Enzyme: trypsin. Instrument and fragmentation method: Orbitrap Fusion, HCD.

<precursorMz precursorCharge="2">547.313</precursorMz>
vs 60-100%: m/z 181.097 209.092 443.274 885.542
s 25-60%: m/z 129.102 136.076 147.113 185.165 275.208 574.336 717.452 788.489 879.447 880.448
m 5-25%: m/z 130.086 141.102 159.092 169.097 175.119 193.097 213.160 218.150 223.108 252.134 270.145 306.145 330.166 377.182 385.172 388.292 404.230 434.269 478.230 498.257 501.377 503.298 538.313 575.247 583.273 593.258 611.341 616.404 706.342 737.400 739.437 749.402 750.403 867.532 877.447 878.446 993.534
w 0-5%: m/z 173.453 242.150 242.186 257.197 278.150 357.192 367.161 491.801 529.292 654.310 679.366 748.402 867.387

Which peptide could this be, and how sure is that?
[Gln->pyro-Glu]-QPPATDLIKK
Chance of being right: 0.90

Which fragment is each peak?
129.102 -> y1-H2O; 130.086 -> y1-NH3; 141.102 -> int. PA-CO; 147.113 -> y1; 169.097 -> int. PA; 181.097 -> a2; 209.092 -> b2; 242.186 -> int. IK; 252.134 -> int. PAT-H2O; 257.197 -> y2-H2O; 270.145 -> int. PAT; 275.208 -> y2; 278.150 -> a3; 306.145 -> b3; 330.166 -> int. TDL; 377.182 -> b4; 385.172 -> int. PATD; 388.292 -> y3; 434.269 -> y8-H2O++; 443.274 -> y8++; 478.230 -> b5; 491.801 -> y9++; 498.257 -> int. PATDL; 501.377 -> y4; 538.313 -> p-H2O++; 575.247 -> b6-H2O; 593.258 -> b6; 611.341 -> int. PATDLI; 616.404 -> y5; 706.342 -> b7; 717.452 -> y6; 788.489 -> y7; 867.532 -> y8-H2O; 885.542 -> y8

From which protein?
Large ribosomal subunit protein uL11 (rplK, A0A2D3WB36, Sulfurospirillum cavolei), residues 72 to 81; it is shared, with other genes numbering 1.

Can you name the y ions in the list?
y1, y2, y3, y4, y5, y6, y7, y8 and y9.

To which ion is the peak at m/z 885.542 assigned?
Assignment for m/z 885.542: y8, i.e. the last 8 residues (PATDLIKK), charge 1+.